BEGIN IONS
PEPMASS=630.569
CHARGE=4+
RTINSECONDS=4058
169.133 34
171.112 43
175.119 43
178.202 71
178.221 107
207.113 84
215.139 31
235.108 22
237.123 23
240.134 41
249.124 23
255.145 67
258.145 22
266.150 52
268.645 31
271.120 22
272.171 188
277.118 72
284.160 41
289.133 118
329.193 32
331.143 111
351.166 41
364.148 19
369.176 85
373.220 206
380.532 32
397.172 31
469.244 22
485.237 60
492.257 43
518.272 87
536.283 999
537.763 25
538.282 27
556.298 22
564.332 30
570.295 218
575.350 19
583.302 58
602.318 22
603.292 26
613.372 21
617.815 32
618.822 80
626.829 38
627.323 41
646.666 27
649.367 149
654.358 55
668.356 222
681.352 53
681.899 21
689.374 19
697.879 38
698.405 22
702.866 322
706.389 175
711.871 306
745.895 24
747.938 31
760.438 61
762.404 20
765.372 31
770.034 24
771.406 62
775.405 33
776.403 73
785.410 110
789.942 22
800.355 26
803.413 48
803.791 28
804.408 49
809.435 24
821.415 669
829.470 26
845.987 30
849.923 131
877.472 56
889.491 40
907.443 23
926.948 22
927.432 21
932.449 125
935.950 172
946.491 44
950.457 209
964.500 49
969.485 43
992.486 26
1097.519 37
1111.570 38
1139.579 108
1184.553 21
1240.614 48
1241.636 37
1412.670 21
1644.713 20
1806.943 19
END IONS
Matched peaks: 175.119 [y(1) +R] | 272.171 [y(2) +P] | 373.220 [y(3) +T] | 536.283 [y(4) +Y] | 268.645 [y(4)^2+] | 649.367 [y(5) +I] | 706.389 [y(6) +G] | 821.415 [y(7) +N[+0.9840]] | 950.457 [y(8) +E] | 1097.519 [y(9) +F] | 1184.553 [y(10) +S] | 171.112 [b(2) +AV] | 331.143 [b(3) +C[+57.0215]] | 556.298 [b(5) +KP] | 1139.579 [b(10)] | 570.295 [b(10)^2+] | 380.532 [b(10)^3+] | 618.822 [b(11)^2+ +P] | 668.356 [b(12)^2+ +V] | 711.871 [b(13)^2+ +S] | 785.410 [b(14)^2+ +F] | 849.923 [b(15)^2+ +E] | 907.443 [b(16)^2+ +N[+0.9840]] | 935.950 [b(17)^2+ +G] | 992.486 [b(18)^2+ +I] | 255.145 [y(2)-17] | 518.272 [y(4)-18] | 803.413 [y(7)-18] | 932.449 [y(8)-18] | 538.282 [b(5)-18] | 702.866 [b(13)-18^2+] | 776.403 [b(14)-18^2+] | 926.948 [b(17)-18^2+] | 927.432 [b(17)-17^2+] | 207.113 [int. SF-28] | 235.108 [int. SF] | 249.124 [int. FE-28] | 266.150 [int. PAP] | 277.118 [int. FE] | 284.160 [int. PVS] | 289.133 [int. C[+57.0215]K] | 364.148 [int. SFE] | 681.352 [int. PVRC[+57.0215]PA]
Leading candidate: AVC[+57.0215]KPVRC[+57.0215]PAPVSFEN[+0.9840]GIYTPR - 99%
Modifications: carbamidomethylation on C3, carbamidomethylation on C8 and deamidation on N16
Chemical formula: C111H175N31O32S2
Monoisotopic mass: 2518.2461 Da
Share of listed intensity explained: 73%
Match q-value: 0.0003
Source protein: Complement C2 (EGK_14737, A0A8J8XKY4)
Residues: 82-103
Organism: Macaca mulatta

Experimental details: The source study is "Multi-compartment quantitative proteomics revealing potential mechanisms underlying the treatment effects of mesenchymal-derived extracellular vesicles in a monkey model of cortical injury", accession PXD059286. organism=Macaca mulatta. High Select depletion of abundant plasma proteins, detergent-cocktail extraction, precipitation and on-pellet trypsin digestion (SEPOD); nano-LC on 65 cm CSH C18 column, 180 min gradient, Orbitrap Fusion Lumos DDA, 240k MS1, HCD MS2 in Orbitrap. Experimental condition: material: depleted plasma; health: cortical injury of primary motor cortex; time: 14 days after injury (before second infusion). Proteins were subjected to digestion with trypsin. Spectra were acquired by HCD fragmentation; the instrument was Orbitrap Fusion Lumos.